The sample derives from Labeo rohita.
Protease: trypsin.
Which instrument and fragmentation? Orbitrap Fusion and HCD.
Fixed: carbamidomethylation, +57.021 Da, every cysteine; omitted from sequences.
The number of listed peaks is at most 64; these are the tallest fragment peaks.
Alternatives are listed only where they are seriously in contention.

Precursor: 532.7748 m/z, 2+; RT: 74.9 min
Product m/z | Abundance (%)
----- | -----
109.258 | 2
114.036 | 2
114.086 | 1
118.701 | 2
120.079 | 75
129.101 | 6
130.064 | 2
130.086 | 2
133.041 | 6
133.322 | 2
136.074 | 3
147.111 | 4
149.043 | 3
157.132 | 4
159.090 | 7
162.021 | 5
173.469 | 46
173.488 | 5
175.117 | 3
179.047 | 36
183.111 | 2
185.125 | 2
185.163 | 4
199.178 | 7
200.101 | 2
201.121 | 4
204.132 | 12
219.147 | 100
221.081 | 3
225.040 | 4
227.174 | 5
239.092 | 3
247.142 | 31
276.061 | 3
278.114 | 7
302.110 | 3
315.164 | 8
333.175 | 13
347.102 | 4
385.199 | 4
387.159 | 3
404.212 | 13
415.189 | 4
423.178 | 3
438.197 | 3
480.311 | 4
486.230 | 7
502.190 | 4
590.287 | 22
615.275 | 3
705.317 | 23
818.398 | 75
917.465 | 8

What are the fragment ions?
120.079 F immonium, 129.101 y(1)-H2O, 130.086 y(1)-NH3, 147.111 y(1), 159.090 W immonium, 204.132 y(2), 219.147 a(2), 247.142 b(2), 302.110 internal DW, 315.164 y(3)-H2O, 333.175 y(3), 404.212 y(4), 486.230 internal LDWA, 502.190 internal DWAE, 590.287 y(5), 705.317 y(6), 818.398 y(7), 917.465 y(8)

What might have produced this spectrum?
{"FVLDWAEGK": "very high, 99%"}

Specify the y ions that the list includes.
y1, y2, y3, y4, y5, y6, y7 and y8.

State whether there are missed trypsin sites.
No site was missed.

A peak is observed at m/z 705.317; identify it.
Assignment for m/z 705.317: y(6), i.e. the last 6 residues (DWAEGK), charge 1+.